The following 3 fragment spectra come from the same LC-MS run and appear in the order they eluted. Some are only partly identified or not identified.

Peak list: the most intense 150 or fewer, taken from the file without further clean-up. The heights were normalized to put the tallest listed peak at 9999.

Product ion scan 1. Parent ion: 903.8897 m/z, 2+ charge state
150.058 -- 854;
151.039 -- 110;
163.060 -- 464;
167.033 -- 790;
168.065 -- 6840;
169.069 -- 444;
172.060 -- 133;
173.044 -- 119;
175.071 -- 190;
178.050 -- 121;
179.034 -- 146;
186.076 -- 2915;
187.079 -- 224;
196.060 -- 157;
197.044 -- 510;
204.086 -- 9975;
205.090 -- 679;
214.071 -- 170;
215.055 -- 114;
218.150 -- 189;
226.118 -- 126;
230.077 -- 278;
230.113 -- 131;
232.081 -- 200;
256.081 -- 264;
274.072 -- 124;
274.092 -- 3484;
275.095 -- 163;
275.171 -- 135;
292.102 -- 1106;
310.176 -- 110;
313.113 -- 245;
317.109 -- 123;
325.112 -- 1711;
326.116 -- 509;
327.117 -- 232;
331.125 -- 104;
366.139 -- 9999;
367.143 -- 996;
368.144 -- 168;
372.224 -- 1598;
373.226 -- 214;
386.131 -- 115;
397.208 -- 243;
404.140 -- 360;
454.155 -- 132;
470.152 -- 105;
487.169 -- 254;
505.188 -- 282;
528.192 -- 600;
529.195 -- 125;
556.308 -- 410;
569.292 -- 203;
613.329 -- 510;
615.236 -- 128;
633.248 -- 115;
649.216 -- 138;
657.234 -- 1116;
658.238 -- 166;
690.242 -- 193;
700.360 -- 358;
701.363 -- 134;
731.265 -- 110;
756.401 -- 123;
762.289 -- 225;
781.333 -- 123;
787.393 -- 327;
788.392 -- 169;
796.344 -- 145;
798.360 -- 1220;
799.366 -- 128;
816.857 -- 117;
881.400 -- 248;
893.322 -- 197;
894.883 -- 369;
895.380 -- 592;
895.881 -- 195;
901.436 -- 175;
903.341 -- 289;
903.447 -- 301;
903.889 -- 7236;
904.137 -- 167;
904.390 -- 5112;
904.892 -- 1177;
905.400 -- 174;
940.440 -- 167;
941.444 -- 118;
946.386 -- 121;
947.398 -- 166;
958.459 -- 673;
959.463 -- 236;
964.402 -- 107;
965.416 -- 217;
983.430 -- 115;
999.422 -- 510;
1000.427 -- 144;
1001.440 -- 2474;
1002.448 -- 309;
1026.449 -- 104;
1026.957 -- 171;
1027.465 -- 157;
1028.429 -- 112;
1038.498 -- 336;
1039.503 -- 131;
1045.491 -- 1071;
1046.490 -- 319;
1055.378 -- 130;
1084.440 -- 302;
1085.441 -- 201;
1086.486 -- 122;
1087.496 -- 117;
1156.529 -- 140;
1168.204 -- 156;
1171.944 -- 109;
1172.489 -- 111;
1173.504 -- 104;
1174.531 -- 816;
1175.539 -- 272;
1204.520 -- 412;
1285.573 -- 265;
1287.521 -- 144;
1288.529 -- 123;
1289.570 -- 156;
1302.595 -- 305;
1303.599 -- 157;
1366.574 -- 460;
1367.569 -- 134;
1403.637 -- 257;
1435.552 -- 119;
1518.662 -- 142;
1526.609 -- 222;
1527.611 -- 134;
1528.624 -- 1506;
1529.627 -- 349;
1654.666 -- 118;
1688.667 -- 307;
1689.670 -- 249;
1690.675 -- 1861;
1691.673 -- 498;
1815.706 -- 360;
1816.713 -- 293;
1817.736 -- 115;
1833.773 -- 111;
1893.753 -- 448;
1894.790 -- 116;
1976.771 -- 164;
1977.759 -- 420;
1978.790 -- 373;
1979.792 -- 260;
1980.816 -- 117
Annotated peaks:
m/z 218.150: y2
m/z 275.171: y3
m/z 372.224: y4
m/z 556.308: y6
m/z 613.329: y7
m/z 700.360: y8
m/z 787.393: y9
m/z 901.436: y10
m/z 958.459: y11
m/z 1045.491: y12
m/z 1174.531: y13
m/z 1302.595: y14
m/z 1403.637: y15
m/z 1518.662: y16
m/z 816.857: y17++
m/z 175.071: b2
m/z 404.140: b4
m/z 505.188: b5
m/z 633.248: b6
m/z 762.289: b7
m/z 1435.552: b15
m/z 940.440: y11-H2O
m/z 1156.529: y13-H2O
m/z 1285.573: y14-NH3
m/z 386.131: b4-H2O
m/z 615.236: b6-H2O
m/z 894.883: precursor-H2O++
m/z 895.380: precursor-NH3++
m/z 903.889: precursor++
m/z 373.226: y4 isotope
m/z 701.363: y8 isotope
m/z 788.392: y9 isotope
m/z 895.881: precursor-NH3++ isotope
m/z 904.390: precursor++ isotope
m/z 904.892: precursor++ 2nd isotope
m/z 905.400: precursor++ 3rd isotope
m/z 941.444: y11-H2O isotope
m/z 959.463: y11 isotope
m/z 1046.490: y12 isotope
m/z 1175.539: y13 isotope
m/z 1303.599: y14 isotope
Best hit: SSNDTQESGNSSGPSPGAK
ID confidence: 99%

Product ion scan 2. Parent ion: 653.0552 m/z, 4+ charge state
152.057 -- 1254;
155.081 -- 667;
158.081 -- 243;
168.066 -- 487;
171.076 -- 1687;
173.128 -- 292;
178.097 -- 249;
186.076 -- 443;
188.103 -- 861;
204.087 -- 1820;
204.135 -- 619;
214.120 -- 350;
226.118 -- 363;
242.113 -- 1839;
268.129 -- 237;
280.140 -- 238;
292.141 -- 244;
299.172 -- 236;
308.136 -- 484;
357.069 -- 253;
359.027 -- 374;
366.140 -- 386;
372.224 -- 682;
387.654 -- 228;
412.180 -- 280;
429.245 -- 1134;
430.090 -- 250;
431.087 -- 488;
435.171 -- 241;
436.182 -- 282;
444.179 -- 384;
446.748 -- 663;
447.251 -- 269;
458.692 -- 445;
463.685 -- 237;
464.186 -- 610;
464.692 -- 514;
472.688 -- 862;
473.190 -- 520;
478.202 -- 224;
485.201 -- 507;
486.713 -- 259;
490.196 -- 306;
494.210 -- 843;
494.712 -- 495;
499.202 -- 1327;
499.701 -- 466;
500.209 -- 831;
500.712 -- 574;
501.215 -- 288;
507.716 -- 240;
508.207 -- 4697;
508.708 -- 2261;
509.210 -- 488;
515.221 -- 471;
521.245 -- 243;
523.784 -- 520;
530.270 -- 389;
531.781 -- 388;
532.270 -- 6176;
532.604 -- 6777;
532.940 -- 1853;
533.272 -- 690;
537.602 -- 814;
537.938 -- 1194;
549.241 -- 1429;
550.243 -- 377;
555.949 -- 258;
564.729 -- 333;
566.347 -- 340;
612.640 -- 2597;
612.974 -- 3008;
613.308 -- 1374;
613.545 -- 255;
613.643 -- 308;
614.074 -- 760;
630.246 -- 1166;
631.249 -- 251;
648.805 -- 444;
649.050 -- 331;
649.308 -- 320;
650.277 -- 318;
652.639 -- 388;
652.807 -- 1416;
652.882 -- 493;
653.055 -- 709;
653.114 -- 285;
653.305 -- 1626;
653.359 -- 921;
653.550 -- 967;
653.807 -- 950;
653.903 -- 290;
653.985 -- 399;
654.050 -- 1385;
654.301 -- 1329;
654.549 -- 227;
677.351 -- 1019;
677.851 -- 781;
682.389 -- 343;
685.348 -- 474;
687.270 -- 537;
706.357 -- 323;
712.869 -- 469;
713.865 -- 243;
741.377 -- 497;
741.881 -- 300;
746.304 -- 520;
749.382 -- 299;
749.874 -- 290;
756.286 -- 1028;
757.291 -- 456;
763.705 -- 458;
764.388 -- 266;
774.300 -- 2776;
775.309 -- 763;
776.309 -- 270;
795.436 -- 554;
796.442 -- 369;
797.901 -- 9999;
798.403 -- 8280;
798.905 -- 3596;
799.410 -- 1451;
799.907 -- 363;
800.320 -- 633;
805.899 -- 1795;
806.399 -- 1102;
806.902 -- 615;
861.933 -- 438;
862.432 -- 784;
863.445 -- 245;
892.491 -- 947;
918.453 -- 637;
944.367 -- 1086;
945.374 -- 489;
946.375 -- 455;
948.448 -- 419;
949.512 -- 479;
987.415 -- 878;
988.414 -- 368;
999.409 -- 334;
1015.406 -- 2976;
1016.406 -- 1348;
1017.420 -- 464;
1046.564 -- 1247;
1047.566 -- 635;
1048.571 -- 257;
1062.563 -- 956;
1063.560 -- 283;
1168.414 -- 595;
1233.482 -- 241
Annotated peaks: none
Best hit: no reliable match

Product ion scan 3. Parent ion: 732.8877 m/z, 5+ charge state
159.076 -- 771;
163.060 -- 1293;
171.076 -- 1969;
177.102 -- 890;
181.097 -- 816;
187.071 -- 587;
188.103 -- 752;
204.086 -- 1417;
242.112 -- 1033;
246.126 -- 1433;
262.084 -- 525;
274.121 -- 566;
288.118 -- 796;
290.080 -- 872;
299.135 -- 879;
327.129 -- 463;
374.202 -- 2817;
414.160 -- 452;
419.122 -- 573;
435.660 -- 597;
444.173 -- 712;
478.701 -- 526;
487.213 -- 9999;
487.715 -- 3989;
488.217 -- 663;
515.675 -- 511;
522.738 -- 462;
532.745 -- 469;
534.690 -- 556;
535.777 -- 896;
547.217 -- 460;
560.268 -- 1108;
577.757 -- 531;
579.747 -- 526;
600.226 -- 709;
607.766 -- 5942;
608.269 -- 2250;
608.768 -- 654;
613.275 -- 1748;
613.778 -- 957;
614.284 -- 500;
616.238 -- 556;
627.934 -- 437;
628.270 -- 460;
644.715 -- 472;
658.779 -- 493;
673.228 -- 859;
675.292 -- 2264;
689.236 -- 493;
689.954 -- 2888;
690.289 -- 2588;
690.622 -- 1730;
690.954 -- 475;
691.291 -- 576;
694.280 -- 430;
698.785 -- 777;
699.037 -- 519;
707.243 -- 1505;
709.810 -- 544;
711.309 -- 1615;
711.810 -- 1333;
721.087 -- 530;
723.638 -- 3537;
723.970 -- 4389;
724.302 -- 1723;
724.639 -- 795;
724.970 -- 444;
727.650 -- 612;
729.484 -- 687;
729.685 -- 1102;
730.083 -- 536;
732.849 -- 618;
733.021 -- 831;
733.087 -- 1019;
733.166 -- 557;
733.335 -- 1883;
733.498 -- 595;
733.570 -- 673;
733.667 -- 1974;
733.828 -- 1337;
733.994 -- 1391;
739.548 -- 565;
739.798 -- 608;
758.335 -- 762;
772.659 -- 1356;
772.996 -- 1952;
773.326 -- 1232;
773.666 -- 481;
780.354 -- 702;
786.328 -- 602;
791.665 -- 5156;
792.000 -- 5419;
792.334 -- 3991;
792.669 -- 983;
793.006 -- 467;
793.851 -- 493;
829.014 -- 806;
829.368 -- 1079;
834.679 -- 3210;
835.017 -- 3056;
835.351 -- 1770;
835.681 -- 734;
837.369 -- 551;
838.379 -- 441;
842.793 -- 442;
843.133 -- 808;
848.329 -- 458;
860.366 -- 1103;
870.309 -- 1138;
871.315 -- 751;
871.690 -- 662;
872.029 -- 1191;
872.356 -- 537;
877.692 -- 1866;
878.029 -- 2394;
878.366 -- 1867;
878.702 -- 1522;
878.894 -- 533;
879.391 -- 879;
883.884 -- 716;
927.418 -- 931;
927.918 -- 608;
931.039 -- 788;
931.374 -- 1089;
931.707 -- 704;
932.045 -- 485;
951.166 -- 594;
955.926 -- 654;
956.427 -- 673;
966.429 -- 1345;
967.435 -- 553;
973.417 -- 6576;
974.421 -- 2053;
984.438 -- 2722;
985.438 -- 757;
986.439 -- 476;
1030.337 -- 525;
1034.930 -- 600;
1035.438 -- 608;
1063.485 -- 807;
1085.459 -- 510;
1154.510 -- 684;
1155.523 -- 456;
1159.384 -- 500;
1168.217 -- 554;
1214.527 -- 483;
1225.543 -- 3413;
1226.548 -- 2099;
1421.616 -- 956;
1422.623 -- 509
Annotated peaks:
m/z 758.335: y6
m/z 829.368: y7
m/z 966.429: y8
m/z 1063.485: y9
m/z 1421.616: y12
m/z 711.309: y12++
m/z 883.884: y15++
m/z 627.934: y16+++
m/z 689.954: y18+++
m/z 723.638: y19+++
m/z 772.659: y20+++
m/z 791.665: y21+++
m/z 834.679: y22+++
m/z 877.692: y23+++
m/z 931.039: y24+++
m/z 274.121: b2
m/z 547.217: b5
m/z 707.243: b6
m/z 870.309: b7
m/z 1030.337: b8
m/z 1159.384: b9
m/z 689.236: b6-H2O
m/z 246.126: a2
m/z 729.484: precursor-NH3^5
m/z 288.118: TGE internal
m/z 419.122: C(+57.02)EE internal
m/z 628.270: y16+++ isotope
m/z 690.289: y18+++ isotope
m/z 690.622: y18+++ 2nd isotope
m/z 690.954: y18+++ 3rd isotope
m/z 711.810: y12++ isotope
m/z 723.970: y19+++ isotope
m/z 724.302: y19+++ 2nd isotope
m/z 724.639: y19+++ 3rd isotope
m/z 729.685: precursor-NH3^5 isotope
m/z 772.996: y20+++ isotope
m/z 773.326: y20+++ 2nd isotope
m/z 773.666: y20+++ 3rd isotope
m/z 792.000: y21+++ isotope
m/z 792.334: y21+++ 2nd isotope
m/z 792.669: y21+++ 3rd isotope
m/z 835.017: y22+++ isotope
m/z 835.351: y22+++ 2nd isotope
m/z 835.681: y22+++ 3rd isotope
m/z 871.315: b7 isotope
m/z 878.029: y23+++ isotope
m/z 878.366: y23+++ 2nd isotope
m/z 878.702: y23+++ 3rd isotope
m/z 931.374: y24+++ isotope
m/z 931.707: y24+++ 2nd isotope
m/z 932.045: y24+++ 3rd isotope
m/z 967.435: y8 isotope
m/z 1422.623: y12 isotope
Best hit: C(+57.02)IN(+0.98)GTC(+57.02)YC(+57.02)EEGFTGEDC(+57.02)GKPTC(+57.02)PHAC(+57.02)HTQGR
ID confidence: 95%

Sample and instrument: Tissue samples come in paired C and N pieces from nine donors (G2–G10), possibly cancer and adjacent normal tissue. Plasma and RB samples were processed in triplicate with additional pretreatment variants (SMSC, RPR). Proteins digested either in solution (ISD) or by protein aggregation capture (PAC); optional plasma pretreatments coded SMSC and RPR; LC-MS/MS proteomics. The protease used was trypsin. The technique used to fragment the peptides was HCD.